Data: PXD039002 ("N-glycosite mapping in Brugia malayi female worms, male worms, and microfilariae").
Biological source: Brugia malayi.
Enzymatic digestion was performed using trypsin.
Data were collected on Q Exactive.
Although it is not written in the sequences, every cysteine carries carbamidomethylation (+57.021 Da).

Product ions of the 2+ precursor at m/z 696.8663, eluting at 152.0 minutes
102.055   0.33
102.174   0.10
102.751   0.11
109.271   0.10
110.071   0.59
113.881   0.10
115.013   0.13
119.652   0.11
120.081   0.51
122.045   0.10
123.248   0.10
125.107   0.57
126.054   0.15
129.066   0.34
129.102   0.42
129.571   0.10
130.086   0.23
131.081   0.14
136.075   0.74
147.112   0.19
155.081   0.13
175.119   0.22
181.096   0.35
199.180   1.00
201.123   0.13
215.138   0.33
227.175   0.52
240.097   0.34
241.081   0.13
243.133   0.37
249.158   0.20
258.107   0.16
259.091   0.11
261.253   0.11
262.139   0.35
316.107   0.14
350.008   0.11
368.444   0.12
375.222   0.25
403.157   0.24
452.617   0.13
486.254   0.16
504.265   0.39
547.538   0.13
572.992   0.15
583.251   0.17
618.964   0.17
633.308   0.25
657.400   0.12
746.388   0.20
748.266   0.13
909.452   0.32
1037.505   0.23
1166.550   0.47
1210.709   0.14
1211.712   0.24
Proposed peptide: LLEQYLEELDK
Confidence in the match: 99%
Elemental formula: C63H101N13O22 | Calculated mass: 1391.7184 Da | Mass error: -0.3 ppm | Explained intensity: 44% | Protein match: Bm7628 (Bm7628, A0A0I9R350) | Position in protein: 1131-1141 | Organism: Brugia malayi
Annotated peaks: y_1 = 147.112, y_2 = 262.139, y_3 = 375.222, y_4 = 504.265, y_5 = 633.308, y_6 = 746.388, y_7 = 909.452, y_8 = 1037.505, y_9 = 1166.550, b_2 = 227.175, y_1-H2O = 129.102, y_1-NH3 = 130.086, y_4-H2O = 486.254, a_2 = 199.180, imm E = 102.055, imm Y = 136.075